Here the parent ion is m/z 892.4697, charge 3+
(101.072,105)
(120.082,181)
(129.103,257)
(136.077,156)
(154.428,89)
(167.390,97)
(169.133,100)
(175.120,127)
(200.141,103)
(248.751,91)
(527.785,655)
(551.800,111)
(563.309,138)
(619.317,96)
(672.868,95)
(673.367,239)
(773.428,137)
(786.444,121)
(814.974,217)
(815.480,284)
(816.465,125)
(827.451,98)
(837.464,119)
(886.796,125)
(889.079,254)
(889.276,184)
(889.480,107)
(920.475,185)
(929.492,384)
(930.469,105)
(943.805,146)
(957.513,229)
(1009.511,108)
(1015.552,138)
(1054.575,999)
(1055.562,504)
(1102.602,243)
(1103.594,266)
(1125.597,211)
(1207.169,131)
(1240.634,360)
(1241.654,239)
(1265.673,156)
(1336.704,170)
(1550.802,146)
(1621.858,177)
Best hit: FGDDVISRIVYAVDAPGNLQEIQR
Confidence in the match: 0.90
Formula: C118H187N33O38; Precursor mass error: +5.9 ppm; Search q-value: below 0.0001; Source protein: 2Fe-2S ferredoxin-type iron-sulfur binding domain protein (DEACI_1302, A0A8S0WPD4); Organism: Acididesulfobacillus acetoxydans; Precursor neutral mass: 2674.387 Da
Assignments:
(101.072,105) (Imm-Q)
(120.082,181) (Imm-F)
(129.103,257) (none)
(136.077,156) (Imm-Y)
(154.428,89) (none)
(167.390,97) (none)
(169.133,100) (none)
(175.120,127) (y1)
(200.141,103) (none)
(248.751,91) (none)
(527.785,655) (y9++)
(551.800,111) (b10++)
(563.309,138) (y10++)
(619.317,96) (none)
(672.868,95) (none)
(673.367,239) (y5)
(773.428,137) (none)
(786.444,121) (y6)
(814.974,217) (none)
(815.480,284) (none)
(816.465,125) (none)
(827.451,98) (none)
(837.464,119) (none)
(886.796,125) (p-NH3+++)
(889.079,254) (none)
(889.276,184) (none)
(889.480,107) (none)
(920.475,185) (none)
(929.492,384) (none)
(930.469,105) (none)
(943.805,146) (none)
(957.513,229) (y8)
(1009.511,108) (none)
(1015.552,138) (none)
(1054.575,999) (y9)
(1055.562,504) (none)
(1102.602,243) (b10)
(1103.594,266) (none)
(1125.597,211) (y10)
(1207.169,131) (none)
(1240.634,360) (y11)
(1241.654,239) (none)
(1265.673,156) (b11)
(1336.704,170) (b12)
(1550.802,146) (b14)
(1621.858,177) (b15)

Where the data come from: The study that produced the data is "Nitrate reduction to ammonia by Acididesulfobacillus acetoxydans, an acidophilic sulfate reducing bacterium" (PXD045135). organism=Acididesulfobacillus acetoxydans. Experimental condition: strain: DSM 29876; material: cells; medium: anoxic basal medium with glycerol and yeast extract; time: mid-exponential phase; treatment: nitrate as electron acceptor (20 mM nitrate). For digestion, trypsin was used. Spectra were acquired by HCD fragmentation; the instrument was Orbitrap Exploris 480.